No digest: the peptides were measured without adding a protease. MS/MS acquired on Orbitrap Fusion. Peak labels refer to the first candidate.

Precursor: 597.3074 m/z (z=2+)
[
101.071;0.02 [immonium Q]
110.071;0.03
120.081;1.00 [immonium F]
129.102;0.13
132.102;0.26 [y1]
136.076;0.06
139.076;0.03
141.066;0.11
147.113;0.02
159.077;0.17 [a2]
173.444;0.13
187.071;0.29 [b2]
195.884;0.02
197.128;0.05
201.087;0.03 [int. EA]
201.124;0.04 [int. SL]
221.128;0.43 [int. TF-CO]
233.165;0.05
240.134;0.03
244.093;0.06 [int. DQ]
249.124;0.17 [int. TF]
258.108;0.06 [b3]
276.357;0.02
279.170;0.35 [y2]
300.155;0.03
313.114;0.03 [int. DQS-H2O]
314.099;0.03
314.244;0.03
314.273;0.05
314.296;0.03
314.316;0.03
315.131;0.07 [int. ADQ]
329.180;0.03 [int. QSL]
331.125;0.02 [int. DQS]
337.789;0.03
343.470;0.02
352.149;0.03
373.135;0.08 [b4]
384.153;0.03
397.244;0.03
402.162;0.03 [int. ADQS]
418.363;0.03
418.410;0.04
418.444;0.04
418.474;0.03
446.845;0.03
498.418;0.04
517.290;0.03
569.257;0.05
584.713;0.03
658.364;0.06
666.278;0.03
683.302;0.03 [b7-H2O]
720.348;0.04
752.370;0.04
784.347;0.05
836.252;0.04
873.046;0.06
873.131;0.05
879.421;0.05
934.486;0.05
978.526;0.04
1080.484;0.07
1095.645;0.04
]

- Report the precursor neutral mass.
  A neutral mass of 1192.600 Da follows from (m/z − 1.00728) × 2.

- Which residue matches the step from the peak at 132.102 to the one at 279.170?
  A difference of 147.068 is observed; it matches phenylalanine (F), residue mass 147.068.

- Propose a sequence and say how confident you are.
    GEADQSLLTFI, 0.95